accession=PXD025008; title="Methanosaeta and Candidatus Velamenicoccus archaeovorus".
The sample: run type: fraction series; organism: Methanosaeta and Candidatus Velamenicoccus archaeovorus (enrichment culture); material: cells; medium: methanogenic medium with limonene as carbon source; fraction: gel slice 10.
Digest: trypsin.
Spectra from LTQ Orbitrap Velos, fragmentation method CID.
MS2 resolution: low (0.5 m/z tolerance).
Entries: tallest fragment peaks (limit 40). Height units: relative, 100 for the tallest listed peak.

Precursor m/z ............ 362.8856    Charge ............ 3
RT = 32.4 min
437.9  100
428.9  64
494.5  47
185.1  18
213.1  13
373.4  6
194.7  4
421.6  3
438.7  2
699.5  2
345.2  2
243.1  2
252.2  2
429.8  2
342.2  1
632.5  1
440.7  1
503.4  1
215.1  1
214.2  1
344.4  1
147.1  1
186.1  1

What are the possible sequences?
{"VLEIEDIKK": "99%"}

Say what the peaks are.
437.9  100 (y7(2+))
428.9  64 (y7-18(2+))
494.5  47 (y8(2+))
185.1  18 (a2)
213.1  13 (b2)
373.4  6 (y6(2+))
194.7  4 (y3(2+))
421.6  3 (none)
438.7  2 (none)
699.5  2 (none)
345.2  2 (none)
243.1  2 (none)
252.2  2 (none)
429.8  2 (none)
342.2  1 (none)
632.5  1 (none)
440.7  1 (none)
503.4  1 (y4)
215.1  1 (none)
214.2  1 (none)
344.4  1 (none)
147.1  1 (none)
186.1  1 (none)

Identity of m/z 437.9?
m/z 437.9, ion y7(2+), the last 7 residues (EIEDIKK), charge 2+.

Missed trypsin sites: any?
Missed cleavage count: 1; located after K8.